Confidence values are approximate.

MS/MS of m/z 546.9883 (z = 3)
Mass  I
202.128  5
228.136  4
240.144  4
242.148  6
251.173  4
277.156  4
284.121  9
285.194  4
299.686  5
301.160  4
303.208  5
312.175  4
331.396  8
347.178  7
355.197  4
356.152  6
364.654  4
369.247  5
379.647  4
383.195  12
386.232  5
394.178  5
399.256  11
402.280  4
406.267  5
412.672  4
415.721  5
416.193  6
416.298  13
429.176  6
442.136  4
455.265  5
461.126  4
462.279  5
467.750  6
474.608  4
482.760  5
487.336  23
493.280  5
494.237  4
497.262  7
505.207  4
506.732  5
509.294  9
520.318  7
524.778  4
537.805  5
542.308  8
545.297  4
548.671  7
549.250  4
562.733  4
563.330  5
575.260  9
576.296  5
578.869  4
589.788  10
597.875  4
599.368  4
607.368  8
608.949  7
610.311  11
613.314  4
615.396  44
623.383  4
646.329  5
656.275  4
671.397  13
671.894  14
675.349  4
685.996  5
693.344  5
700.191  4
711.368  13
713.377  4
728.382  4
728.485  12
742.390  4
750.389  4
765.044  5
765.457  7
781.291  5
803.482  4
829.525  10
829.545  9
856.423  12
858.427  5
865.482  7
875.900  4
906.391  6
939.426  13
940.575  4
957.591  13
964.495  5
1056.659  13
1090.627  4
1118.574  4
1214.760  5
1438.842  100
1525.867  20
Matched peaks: 1438.842 y13, 615.396 y5, 487.336 y4, 1525.867 y14, 671.894 y12^2+ isotope, 1056.659 y9, 957.591 y8, 416.298 y3, 671.397 y12^2+, 383.195 int PEGV, 728.485 y6, 829.525 y7, 509.294 y14^3+, 520.318 y9-NH3^2+, 299.686 y5-NH3^2+, 303.208 y2, 406.267 y7-H2O^2+, 940.575 y8-NH3, 597.875 y11-H2O^2+
Plausible peptides:
- LSPEGVVQTLQALKR (prob. 99%)
Modifications: none
Molecular formula: C72H127N21O22
Monoisotopic mass: 1637.9465 Da
Mass error: -2.1 ppm
Share of listed intensity explained: 42%
Cleavages seen: 11 of 14
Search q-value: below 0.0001
Species: Caulobacter vibrioides
Observed mass: 1637.943 Da
Stretches of unproven order: E4-V6, K14-R15

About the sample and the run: organism=Caulobacter vibrioides NA1000. The peptides come from proteins digested with trypsin. MS/MS acquired on timsTOF Pro.